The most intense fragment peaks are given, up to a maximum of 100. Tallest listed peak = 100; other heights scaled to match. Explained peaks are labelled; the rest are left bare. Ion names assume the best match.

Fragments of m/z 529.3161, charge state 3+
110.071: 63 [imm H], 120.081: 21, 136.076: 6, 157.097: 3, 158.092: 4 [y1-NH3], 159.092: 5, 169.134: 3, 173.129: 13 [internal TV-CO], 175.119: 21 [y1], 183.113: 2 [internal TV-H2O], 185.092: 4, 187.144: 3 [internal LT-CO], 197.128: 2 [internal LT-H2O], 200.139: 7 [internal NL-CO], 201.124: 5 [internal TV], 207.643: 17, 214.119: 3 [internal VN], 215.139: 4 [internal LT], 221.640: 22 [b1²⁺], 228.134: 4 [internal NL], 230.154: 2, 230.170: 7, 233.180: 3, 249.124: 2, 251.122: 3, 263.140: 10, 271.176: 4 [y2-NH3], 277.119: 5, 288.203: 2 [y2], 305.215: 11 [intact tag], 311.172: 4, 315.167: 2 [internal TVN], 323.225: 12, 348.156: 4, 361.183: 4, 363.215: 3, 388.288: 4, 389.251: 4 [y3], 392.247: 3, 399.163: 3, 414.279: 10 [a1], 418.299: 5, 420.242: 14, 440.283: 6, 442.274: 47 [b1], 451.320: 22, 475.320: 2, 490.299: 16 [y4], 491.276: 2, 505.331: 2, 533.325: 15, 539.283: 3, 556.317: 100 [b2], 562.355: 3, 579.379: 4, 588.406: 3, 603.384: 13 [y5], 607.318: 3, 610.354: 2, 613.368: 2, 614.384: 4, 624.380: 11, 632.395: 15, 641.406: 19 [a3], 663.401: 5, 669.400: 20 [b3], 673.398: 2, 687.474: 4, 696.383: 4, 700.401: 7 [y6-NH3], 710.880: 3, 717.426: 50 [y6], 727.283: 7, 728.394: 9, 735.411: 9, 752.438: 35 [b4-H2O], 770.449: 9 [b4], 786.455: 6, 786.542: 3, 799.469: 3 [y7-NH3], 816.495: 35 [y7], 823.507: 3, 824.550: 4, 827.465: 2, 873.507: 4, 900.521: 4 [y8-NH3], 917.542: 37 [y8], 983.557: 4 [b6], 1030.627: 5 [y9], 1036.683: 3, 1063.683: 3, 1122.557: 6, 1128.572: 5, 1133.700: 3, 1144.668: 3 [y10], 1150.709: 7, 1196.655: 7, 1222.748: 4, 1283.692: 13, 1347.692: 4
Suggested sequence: [TMTpro]-HNLTVNLTTLR - high
Mods: a TMTpro tag on the N-terminus
Calculated mass: 1584.9272 Da
Matched intensity: 62%
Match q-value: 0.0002
Species: Rattus norvegicus
Precursor neutral mass: 1584.926 Da
Order not fixed by the main ion series: none

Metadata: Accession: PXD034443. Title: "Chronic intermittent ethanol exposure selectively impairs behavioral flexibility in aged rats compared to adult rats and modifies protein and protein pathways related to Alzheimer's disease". The sample was obtained from Rattus norvegicus. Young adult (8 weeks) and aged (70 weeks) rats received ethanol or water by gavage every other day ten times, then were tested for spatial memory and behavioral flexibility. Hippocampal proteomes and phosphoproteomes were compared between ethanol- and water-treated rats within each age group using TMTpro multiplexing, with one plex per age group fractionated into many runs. The sample: material: hippocampus; time: young adult (8 weeks old at start); tmt mix: ethanol gavage and water gavage rats; fraction: 11. Peptides were generated by digestion with trypsin. Acquisition was done on Q Exactive HF.